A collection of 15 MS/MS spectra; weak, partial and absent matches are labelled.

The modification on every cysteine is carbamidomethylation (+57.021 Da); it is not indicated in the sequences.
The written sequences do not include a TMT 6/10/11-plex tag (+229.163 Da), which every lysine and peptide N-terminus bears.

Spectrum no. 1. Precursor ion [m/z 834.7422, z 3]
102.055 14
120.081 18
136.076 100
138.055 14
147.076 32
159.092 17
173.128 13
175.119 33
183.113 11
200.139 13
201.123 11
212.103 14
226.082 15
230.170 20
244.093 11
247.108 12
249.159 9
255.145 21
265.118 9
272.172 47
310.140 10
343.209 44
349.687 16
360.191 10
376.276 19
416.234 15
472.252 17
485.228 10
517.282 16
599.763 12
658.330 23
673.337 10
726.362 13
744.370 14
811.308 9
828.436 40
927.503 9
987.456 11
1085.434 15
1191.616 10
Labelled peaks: y1 +R (175.119), y2 +P (272.172), y3 +A (343.209), y4 +E (472.252), y5 +W (658.330), y7 +GL (828.436), y8 +V (927.503), y10 +YT (1191.616), b2 +AD (416.234), b3 +T (517.282), b8 (1085.434), y2-NH3 (255.145), b5-H3PO4 (673.337), b6-H3PO4 (744.370), b8-H3PO4 (987.456), internal-TV-CO (173.128), internal-TV-H2O (183.113), internal-TV (201.123), internal-EN-H2O (226.082), internal-EN (244.093), internal-YT-H2O (247.108), internal-YT (265.118), imm E (102.055), imm Y (136.076), imm W (159.092), whole tag (230.170)
Match: ADTS(ph)SAENILYTVGLWEAPR
Confidence: 0.50
Other candidates: ADTSS(ph)AENILYTVGLWEAPR, probability 0.45
The peaks do not settle the modification site.

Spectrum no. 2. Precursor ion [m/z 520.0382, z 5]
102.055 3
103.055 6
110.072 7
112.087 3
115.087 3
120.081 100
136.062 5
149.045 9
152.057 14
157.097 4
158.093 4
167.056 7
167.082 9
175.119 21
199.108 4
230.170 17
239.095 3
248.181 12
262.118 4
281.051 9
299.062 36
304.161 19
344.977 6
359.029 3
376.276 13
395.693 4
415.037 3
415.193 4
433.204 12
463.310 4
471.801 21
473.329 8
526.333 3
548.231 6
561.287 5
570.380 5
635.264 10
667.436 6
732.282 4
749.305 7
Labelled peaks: none made
Match: no peptide assigned

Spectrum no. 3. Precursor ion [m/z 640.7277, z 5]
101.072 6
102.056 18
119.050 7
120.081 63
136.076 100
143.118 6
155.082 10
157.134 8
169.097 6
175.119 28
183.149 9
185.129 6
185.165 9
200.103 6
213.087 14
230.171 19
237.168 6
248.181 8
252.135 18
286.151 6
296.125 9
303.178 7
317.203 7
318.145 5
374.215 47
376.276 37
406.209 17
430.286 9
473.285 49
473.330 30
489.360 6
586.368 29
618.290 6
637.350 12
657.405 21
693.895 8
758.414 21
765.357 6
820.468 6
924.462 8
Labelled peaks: none made
Match: no confident match

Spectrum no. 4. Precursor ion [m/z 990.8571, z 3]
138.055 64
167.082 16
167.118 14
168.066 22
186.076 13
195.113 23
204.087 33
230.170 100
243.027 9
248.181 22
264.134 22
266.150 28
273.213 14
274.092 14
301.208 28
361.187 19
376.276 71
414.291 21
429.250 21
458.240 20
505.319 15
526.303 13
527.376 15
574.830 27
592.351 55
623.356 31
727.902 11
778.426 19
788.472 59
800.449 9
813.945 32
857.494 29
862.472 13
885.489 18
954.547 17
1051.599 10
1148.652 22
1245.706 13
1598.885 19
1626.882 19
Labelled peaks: none made
Match: not identified

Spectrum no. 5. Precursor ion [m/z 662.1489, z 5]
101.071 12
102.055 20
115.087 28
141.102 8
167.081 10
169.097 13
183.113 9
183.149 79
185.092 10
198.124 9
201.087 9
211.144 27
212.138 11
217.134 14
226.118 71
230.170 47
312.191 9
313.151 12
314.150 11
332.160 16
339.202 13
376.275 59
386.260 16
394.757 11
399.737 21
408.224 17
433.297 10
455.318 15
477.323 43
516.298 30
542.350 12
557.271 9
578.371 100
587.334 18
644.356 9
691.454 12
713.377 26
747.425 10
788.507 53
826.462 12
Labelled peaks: none made
Match: no reliable match

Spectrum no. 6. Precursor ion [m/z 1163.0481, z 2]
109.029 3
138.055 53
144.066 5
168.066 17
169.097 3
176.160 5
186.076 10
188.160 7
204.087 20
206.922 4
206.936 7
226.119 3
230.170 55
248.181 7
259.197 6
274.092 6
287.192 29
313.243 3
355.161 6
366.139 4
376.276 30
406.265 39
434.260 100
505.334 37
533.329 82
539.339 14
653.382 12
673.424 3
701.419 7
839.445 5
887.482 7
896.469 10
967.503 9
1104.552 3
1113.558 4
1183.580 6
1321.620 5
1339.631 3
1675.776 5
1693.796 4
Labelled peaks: none made
Match: none found

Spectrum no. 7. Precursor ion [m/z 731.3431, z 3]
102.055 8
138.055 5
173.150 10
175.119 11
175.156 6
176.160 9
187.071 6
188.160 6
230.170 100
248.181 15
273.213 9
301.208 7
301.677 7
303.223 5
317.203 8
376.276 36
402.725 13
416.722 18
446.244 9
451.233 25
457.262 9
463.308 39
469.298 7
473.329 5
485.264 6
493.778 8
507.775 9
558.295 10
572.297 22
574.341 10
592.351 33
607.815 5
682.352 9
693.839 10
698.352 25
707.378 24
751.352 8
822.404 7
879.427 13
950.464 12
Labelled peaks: y1 +K (376.276), y2 +S (463.308), y3 +E (592.351), y4 +D (707.378), y5 +D (822.404), y6 +G (879.427), y7 +A (950.464), b1 +S (317.203), b2 +E (446.244), b3++ +R (301.677), b5++ +TE (416.722), y3-H2O (574.341), b6-H3PO4++ (451.233), b7-H3PO4++ (507.775), b8-H3PO4++ (572.297), b9-H3PO4++ (607.815), b11-H3PO4++ (693.839), b12-H3PO4++ (751.352), precursor-H3PO4+++ (698.352), imm E (102.055), whole tag (230.170)
Match: SERTES(ph)LEAGDDESK isolated at M+1
Confidence: 0.98
Other candidates: none found

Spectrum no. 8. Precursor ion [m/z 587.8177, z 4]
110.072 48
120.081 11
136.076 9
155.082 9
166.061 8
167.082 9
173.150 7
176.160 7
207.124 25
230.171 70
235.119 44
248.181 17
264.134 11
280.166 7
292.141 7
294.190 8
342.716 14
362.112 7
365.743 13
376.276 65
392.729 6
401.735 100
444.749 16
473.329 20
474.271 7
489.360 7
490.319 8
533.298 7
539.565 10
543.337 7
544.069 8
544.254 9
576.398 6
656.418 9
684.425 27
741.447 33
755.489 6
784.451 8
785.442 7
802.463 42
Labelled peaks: none made
Match: not identified

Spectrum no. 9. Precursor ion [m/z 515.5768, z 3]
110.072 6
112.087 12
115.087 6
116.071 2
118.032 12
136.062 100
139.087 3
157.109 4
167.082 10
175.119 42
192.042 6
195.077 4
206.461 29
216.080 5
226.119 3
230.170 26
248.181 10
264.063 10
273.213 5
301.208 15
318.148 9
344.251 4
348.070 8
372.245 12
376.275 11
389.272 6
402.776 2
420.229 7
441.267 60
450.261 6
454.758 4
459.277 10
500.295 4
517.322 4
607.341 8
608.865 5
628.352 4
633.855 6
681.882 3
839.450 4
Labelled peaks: none made
Match: no peptide assigned

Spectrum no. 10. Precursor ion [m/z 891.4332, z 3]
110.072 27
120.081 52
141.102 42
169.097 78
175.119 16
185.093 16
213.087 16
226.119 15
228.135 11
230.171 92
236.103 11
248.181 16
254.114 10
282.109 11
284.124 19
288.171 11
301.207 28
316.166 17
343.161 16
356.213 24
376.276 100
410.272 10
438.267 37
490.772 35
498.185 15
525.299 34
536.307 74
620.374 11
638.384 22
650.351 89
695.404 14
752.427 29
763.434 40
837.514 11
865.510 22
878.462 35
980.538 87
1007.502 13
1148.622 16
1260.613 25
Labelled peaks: none made
Match: no confident match

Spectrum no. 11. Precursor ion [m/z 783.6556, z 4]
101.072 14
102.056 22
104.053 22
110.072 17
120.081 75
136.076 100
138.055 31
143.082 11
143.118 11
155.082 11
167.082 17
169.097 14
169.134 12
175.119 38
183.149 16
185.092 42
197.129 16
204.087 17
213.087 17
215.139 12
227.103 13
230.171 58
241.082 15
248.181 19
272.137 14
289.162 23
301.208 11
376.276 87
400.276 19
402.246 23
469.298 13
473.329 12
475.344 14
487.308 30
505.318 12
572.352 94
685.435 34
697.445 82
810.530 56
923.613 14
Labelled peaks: none made
Match: none found

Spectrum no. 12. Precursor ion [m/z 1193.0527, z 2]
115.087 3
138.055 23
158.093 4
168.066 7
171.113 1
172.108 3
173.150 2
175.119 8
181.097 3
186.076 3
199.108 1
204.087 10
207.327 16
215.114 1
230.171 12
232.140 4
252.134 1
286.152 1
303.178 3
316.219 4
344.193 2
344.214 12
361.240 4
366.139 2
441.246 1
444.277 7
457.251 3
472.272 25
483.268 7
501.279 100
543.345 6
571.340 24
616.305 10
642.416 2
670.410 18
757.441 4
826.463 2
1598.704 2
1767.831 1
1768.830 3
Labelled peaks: none made
Match: none found

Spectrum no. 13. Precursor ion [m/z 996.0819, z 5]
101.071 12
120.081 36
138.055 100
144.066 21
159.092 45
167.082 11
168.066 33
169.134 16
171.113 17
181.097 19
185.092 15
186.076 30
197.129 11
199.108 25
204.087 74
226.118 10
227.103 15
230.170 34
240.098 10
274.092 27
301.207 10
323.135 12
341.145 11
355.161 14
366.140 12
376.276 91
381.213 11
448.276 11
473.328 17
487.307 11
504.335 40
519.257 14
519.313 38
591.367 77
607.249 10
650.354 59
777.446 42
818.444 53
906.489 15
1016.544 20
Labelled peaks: none made
Match: none found

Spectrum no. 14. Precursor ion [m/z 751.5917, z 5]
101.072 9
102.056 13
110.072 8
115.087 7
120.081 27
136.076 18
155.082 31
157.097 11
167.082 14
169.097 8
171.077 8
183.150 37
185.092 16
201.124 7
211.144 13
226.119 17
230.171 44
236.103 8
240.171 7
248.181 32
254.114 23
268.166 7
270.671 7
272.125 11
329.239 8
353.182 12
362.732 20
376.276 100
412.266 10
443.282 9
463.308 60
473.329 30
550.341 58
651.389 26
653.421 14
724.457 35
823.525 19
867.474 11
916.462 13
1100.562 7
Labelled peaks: none made
Match: no confident match

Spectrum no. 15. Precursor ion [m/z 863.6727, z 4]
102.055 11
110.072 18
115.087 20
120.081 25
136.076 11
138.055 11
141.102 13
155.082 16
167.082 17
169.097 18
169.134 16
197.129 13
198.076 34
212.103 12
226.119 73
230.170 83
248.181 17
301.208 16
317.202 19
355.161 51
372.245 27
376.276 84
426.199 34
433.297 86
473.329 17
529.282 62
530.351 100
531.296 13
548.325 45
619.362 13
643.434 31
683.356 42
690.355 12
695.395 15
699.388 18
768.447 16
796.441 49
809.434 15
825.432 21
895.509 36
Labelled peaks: none made
Match: unidentified

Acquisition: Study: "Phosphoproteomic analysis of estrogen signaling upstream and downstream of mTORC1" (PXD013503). Taxonomy: Homo sapiens. Cells digested with trypsin, TMT-labelled, phosphopeptide-enriched and fractionated; LC-MS/MS on a Q Exactive. Spectra from Q Exactive.